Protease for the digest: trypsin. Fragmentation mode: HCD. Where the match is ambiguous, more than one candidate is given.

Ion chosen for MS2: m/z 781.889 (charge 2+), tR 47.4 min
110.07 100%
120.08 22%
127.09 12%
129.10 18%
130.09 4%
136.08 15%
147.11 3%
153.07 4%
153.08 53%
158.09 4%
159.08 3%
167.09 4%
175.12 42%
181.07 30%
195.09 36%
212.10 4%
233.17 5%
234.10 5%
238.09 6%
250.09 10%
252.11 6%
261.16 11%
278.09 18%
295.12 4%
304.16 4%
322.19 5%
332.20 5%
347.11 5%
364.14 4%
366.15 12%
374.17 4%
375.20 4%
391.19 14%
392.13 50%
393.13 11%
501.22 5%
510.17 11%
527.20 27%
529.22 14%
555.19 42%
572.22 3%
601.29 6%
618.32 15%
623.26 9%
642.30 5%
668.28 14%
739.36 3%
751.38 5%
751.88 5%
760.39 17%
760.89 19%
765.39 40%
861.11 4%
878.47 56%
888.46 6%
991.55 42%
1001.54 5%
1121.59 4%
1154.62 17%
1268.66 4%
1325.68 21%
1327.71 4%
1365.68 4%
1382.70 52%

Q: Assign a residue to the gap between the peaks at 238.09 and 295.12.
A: It works out to 57.03, which fits glycine (G) (residue mass 57.02).

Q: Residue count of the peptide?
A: The peptide has 13 residues.

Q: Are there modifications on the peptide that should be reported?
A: Affirmative: carbamylation on the N-terminus.

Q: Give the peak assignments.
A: 175.12: y1+ | 304.16: y2+ | 391.19: y3+ | 618.32: y5+ | 765.39: y6+ | 878.47: y7+ | 991.55: y8+ | 1154.62: y9+ | 1268.66: y10+ | 1325.68: y11+ | 1382.70: y12+ | 181.07: b1+ | 238.09: b2+ | 295.12: b3+ | 572.22: b5+ | 158.09: y1-NH3+ | 374.17: y3-NH3+ | 601.29: y5-NH3+ | 1365.68: y12-NH3+ | 392.13: b4-NH3+ | 555.19: b5-NH3+ | 668.28: b6-NH3+ | 153.08: a1+ | 233.17: internal-LF-CO | 261.16: internal-LF | 375.20: internal-LFN | 110.07: Imm-H | 120.08: Imm-F | 136.08: Imm-Y

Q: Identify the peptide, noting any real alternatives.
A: [Carbamyl]-HGGNYLLFNLSER
ID confidence: very strong, 99%

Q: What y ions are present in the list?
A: y1, y2, y3, y5, y6, y7, y8, y9, y10, y11 and y12.